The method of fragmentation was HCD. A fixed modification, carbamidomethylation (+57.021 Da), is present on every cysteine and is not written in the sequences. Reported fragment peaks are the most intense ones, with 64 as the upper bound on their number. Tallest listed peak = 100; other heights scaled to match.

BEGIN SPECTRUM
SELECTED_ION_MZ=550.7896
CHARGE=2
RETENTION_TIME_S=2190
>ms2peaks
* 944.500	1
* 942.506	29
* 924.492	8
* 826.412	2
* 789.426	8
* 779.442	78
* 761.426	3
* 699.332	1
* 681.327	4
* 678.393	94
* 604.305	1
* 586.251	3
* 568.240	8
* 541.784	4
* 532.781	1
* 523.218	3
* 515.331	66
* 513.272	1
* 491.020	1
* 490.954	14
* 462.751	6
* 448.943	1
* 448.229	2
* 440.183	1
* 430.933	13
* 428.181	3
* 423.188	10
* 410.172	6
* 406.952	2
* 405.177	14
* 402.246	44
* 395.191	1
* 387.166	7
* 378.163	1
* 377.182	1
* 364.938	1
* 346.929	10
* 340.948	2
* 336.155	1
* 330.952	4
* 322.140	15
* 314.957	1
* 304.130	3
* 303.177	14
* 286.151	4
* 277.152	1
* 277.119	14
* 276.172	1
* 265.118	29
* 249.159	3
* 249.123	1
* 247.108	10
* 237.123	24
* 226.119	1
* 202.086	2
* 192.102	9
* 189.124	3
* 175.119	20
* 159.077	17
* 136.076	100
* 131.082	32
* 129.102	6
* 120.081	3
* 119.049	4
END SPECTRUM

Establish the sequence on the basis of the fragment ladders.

The neutral mass of the precursor (m/z 550.7896, 2+) is 1099.565 Da.

The y series is read from the C-terminus and starts from water plus a proton (19.018):
y1 175.119: +156.101 = R
y2 303.177: +128.058 = Q
y3 402.246: +99.069 = V
y4 515.331: +113.085 = L/I
y5 678.393: +163.062 = Y
y6 779.442: +101.049 = T
y7 942.506: +163.064 = Y
Final y -> MH+: 158.07 = a gap that fits A + S, or G + T (order open)

b ions in order from the N-terminus, measured from a proton (1.007):
b2 159.077: +158.070 = a gap that fits A + S, or G + T (order open)
b3 322.140: +163.063 = Y
b4 423.188: +101.048 = T
b5 586.251: +163.063 = Y
b6 699.332: +113.081 = L/I
From the last b ion to the whole peptide (MH+ - H2O): 383.23 = unidentified residues

So far the sequence reads [gap 158.070]YTYLVQR, with masses in place of the unread parts. Leu and Ile weigh the same, so both are written L.

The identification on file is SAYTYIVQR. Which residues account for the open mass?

- SA: calculated 158.069, observed 158.070
The whole peptide comes to 1099.566 Da, against 1099.565 measured.

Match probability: 0.99
Peak labels: y1 (175.119), y2 (303.177), y3 (402.246), y4 (515.331), y5 (678.393), y6 (779.442), y7 (942.506), b2 (159.077), b3 (322.140), b4 (423.188), b5 (586.251), b6 (699.332), y2-NH3 (286.151), y6-H2O (761.426), y7-H2O (924.492), y7-H2O(2+) (462.751), b3-H2O (304.130), b4-H2O (405.177), b5-H2O (568.240), b6-H2O (681.327), a2 (131.082), a4 (395.191), precursor-H2O(2+) (541.784), internal YT-CO (237.123), internal YT-H2O (247.108), internal YT (265.118), internal AYT (336.155), internal YTY-H2O (410.172), internal YTY (428.181), imm. Y (136.076)